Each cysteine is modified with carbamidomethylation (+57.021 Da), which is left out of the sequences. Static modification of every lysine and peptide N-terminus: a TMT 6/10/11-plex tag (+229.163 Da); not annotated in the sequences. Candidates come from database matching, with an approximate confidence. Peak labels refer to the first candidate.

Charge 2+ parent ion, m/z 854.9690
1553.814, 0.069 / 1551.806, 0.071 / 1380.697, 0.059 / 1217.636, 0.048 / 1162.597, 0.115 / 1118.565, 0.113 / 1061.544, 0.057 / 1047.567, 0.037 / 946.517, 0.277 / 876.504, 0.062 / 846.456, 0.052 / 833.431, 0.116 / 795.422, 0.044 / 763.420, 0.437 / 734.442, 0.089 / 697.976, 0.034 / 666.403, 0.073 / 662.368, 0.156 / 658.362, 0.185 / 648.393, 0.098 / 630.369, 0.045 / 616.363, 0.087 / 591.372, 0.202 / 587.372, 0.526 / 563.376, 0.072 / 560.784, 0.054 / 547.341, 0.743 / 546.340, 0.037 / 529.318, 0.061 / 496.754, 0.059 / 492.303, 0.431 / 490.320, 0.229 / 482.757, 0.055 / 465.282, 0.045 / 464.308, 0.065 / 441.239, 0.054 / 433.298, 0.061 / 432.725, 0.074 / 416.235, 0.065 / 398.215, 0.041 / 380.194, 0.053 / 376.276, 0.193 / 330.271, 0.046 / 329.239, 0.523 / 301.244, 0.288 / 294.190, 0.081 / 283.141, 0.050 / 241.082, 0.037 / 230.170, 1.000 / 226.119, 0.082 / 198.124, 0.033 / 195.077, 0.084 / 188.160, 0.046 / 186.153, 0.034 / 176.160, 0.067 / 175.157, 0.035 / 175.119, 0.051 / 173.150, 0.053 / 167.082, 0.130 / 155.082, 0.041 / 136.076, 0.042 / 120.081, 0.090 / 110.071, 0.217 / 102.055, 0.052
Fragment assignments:
* 120.081 = F immonium
* 230.170 = whole tag
* 376.276 = y1
* 433.298 = y2
* 490.320 = b2
* 591.372 = y4
* 630.369 = y5-H2O
* 648.393 = y5
* 846.456 = prec-NH3^2
* 1061.544 = b8
* 1118.565 = b9
Matches: {"IFSVCAPGGGTGK": "toss-up, 45%"}

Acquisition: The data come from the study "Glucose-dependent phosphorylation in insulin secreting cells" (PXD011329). The specimen is from Rattus norvegicus. Sample details: strain: INS-1E; material: cell lysate; medium: Krebs-Ringer bicarbonate HEPES buffer; extract: TiO2 phosphopeptide-enriched; multiplexed conditions: high glucose 16.7 mM and low glucose 2.5 mM at 5, 30 and 60 min. Proteins were digested with trypsin. Source instrument: LTQ Orbitrap Elite.